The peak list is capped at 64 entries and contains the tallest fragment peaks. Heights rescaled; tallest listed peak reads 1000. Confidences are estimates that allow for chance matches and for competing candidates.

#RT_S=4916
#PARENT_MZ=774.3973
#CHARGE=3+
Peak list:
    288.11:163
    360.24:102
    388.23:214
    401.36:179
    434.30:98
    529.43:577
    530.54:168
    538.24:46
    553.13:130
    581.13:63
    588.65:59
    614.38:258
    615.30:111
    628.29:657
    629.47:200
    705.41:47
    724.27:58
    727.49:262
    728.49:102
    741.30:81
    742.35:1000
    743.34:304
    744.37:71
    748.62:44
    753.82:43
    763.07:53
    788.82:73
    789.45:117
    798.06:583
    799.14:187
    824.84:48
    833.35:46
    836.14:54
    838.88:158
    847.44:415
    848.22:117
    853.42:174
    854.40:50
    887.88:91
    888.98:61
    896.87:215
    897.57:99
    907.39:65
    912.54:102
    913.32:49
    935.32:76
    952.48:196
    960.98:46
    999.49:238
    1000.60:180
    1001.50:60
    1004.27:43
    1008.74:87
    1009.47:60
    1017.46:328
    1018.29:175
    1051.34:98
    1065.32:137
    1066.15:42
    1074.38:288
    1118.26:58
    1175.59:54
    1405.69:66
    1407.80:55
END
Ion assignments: y2 288.11; y3 401.36; y4 529.43; y5 628.29; y6 727.49; y8 912.54; y9 999.49; b2 388.23; b4 614.38; b5 742.35; b9 1175.59; b11++ 705.41; b13++ 798.06; b14++ 847.44; b15++ 896.87; b16++ 960.98; b17++ 1017.46; b18++ 1074.38; b5-H2O 724.27; b13-H2O++ 788.82; b15-H2O++ 887.88; a2 360.24; y4 iso1 530.54; b4 iso1 615.30; y5 iso1 629.47; y6 iso1 728.49; b5 iso1 743.34; y9 iso1 1000.60
Top candidate: [TMT6plex]-GTPEQPQC[Trioxidation]GFSNAVVQILR (prob. 0.85)
Mods: a TMT 6/10/11-plex tag on the N-terminus and trioxidation on C8
Chemical formula: C96[13C]4H162N27[15N]O33S
Monoisotopic mass: 2320.1684 Da

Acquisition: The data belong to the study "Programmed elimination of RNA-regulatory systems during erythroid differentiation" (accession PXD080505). Species listed for the study: Homo sapiens and Mus musculus. Sorted reticulocytes lysed in urea, reduced/alkylated, chloroform-methanol precipitated, Trypsin/LysC digested, TMT labeled, pooled, basic pH reversed-phase fractionated (12 fractions), nanoLC on Accucore C18, Orbitrap Lumos/Ascend with FAIMS in SPS-MS3 mode. Recorded for this sample: material: sorted blood reticulocytes; method: TMT multiplexed, SPS-MS3 with FAIMS; fraction: BPRP fraction 06. Digestion was done with trypsin. Frag. method: CID. Fragment m/z values are accurate only to about 0.5.